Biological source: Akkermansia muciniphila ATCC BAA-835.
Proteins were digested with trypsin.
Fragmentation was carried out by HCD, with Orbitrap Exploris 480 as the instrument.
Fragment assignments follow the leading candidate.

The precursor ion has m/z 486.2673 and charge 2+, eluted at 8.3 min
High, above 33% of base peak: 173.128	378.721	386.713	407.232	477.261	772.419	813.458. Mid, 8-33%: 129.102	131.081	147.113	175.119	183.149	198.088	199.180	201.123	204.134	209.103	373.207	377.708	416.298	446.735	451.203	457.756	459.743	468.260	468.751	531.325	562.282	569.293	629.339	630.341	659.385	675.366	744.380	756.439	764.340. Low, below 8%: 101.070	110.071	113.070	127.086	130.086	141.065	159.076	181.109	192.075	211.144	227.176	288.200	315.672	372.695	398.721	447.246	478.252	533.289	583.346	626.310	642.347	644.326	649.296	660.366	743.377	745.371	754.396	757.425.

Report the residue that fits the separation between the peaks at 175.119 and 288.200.
With a residue mass of 113.084, leucine or isoleucine (L/I) matches the gap of 113.081.

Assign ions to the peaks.
407.232 [y7++], 378.721 [y6++], 813.458 [y7+], 477.261 [parent-H2O++], 756.439 [y6+], 175.119 [y1+], 531.325 [y4+], 659.385 [y5+], 457.756 [y8++], 416.298 [y3+], 131.081 [a2+], 198.088 [b3-H2O+], 159.076 [b2+], 398.721 [y7-NH3++], 288.200 [y2+], 141.065 [b2-H2O+], 101.070 [imm. Q]

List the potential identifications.
GTGPQDKLR (confidence 99%)